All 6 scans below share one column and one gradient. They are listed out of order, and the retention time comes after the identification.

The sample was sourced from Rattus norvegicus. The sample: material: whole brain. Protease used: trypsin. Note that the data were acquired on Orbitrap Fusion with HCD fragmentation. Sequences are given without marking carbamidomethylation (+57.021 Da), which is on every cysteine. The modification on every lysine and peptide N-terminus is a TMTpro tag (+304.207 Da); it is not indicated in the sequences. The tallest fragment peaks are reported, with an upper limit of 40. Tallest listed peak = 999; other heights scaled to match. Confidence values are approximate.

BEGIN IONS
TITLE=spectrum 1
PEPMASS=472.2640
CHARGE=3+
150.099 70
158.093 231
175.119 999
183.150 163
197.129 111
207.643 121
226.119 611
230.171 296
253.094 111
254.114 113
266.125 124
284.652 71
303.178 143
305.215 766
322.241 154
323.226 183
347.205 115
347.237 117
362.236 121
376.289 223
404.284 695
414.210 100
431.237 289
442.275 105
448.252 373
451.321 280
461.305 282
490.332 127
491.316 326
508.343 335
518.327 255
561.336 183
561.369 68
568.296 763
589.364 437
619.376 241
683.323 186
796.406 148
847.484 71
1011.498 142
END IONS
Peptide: VSQLDHQQR
Confidence: 0.99
Peak identities: 175.119 (y1) | 303.178 (y2) | 431.237 (y3) | 568.296 (y4) | 284.652 (y4^2) | 683.323 (y5) | 796.406 (y6) | 1011.498 (y8) | 404.284 (b1) | 491.316 (b2) | 619.376 (b3) | 847.484 (b5) | 158.093 (y1-17) | 414.210 (y3-17) | 376.289 (a1) | 253.094 (internal DH) | 266.125 (internal HQ) | 305.215 (intact tag)
tR = 35.8 min

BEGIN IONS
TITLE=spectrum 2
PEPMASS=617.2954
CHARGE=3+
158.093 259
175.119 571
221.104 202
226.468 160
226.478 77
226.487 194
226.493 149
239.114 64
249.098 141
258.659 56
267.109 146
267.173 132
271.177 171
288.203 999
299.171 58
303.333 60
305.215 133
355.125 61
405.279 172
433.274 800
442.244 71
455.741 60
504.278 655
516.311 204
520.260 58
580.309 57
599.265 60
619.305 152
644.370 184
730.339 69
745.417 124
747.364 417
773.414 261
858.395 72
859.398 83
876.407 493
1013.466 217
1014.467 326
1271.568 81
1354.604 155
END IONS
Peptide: QM[+15.9949]QEHEQDSELR
Confidence: 0.99
Peak identities: 175.119 (y1) | 288.203 (y2) | 504.278 (y4) | 619.305 (y5) | 747.364 (y6) | 876.407 (y7) | 1013.466 (y8) | 433.274 (b1) | 580.309 (b2) | 158.093 (y1-17) | 271.177 (y2-17) | 730.339 (y6-17) | 858.395 (y7-18) | 516.311 (b2-64) | 644.370 (b3-64) | 773.414 (b4-64) | 405.279 (a1) | 239.114 (internal EH-28) | 249.098 (internal EH-18) | 267.109 (internal EH) | 305.215 (intact tag)
tR = 23.0 min

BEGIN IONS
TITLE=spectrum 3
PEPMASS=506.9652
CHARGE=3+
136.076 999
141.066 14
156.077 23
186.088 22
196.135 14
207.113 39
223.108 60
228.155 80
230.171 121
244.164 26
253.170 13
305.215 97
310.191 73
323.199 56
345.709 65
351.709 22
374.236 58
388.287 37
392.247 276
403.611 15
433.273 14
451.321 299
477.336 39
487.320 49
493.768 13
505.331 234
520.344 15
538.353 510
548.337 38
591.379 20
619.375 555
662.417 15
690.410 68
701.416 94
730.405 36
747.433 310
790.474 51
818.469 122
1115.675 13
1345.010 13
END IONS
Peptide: SLNAGAYSK
Confidence: 0.99
Peak identities: 451.321 (y1) | 538.353 (y2) | 701.416 (y3) | 392.247 (b1) | 505.331 (b2) | 619.375 (b3) | 690.410 (b4) | 747.433 (b5) | 818.469 (b6) | 520.344 (y2-18) | 487.320 (b2-18) | 730.405 (b5-17) | 477.336 (a2) | 591.379 (a3) | 662.417 (a4) | 790.474 (a6) | 186.088 (internal NA) | 136.076 (Imm-Y) | 305.215 (intact tag)
tR = 73.5 min

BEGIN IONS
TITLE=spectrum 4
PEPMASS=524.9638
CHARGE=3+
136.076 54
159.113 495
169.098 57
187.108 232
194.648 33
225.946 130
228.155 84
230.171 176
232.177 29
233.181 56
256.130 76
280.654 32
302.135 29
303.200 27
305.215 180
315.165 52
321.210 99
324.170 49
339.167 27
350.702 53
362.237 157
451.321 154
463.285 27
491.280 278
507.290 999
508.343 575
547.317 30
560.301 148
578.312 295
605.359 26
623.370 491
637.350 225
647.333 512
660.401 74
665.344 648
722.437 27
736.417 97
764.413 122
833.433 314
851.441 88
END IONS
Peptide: GESSVSVDGK
Confidence: 0.99
Peak identities: 451.321 (y1) | 508.343 (y2) | 623.370 (y3) | 722.437 (y4) | 362.237 (b1) | 491.280 (b2) | 578.312 (b3) | 665.344 (b4) | 764.413 (b5) | 851.441 (b6) | 605.359 (y3-18) | 560.301 (b3-18) | 647.333 (b4-18) | 833.433 (b6-18) | 463.285 (a2) | 637.350 (a4) | 736.417 (a5) | 159.113 (internal SV-28) | 169.098 (internal SV-18) | 187.108 (internal SV) | 302.135 (internal SVD) | 305.215 (intact tag)
tR = 63.0 min

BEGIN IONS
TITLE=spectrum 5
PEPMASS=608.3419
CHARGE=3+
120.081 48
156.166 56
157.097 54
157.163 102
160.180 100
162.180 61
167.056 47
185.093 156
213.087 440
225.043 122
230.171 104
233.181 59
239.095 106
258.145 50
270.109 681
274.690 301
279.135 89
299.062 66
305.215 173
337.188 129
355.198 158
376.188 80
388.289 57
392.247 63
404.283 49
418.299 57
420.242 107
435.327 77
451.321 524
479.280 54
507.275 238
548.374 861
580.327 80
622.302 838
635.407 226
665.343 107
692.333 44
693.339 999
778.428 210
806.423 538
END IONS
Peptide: SDDALPDGLSPK
Confidence: 0.99
Peak identities: 451.321 (y1) | 548.374 (y2) | 274.690 (y2^2) | 635.407 (y3) | 392.247 (b1) | 507.275 (b2) | 622.302 (b3) | 693.339 (b4) | 806.423 (b5) | 479.280 (a2) | 665.343 (a4) | 778.428 (a5) | 157.097 (internal SP-28) | 185.093 (internal SP) | 213.087 (internal PD) | 258.145 (internal GLS) | 270.109 (internal PDG) | 355.198 (internal GLSP) | 305.215 (intact tag)
tR = 97.5 min

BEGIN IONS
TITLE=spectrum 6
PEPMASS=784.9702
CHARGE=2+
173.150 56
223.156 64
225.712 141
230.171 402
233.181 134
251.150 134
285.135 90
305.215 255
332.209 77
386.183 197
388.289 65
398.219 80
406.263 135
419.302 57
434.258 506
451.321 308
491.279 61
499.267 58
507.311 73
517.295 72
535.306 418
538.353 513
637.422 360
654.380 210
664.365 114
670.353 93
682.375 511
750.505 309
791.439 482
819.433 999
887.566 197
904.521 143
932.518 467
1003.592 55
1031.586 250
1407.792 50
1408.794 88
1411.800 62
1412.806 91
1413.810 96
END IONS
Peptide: ETFHLVSK
Confidence: 0.99
Peak identities: 451.321 (y1) | 538.353 (y2) | 637.422 (y3) | 750.505 (y4) | 887.566 (y5) | 434.258 (b1) | 535.306 (b2) | 682.375 (b3) | 819.433 (b4) | 932.518 (b5) | 1031.586 (b6) | 517.295 (b2-18) | 664.365 (b3-18) | 406.263 (a1) | 507.311 (a2) | 654.380 (a3) | 791.439 (a4) | 904.521 (a5) | 1003.592 (a6) | 223.156 (internal HL-28) | 251.150 (internal HL) | 285.135 (internal FH) | 386.183 (internal TFH) | 398.219 (internal FHL) | 499.267 (internal TFHL) | 305.215 (intact tag)
tR = 87.1 min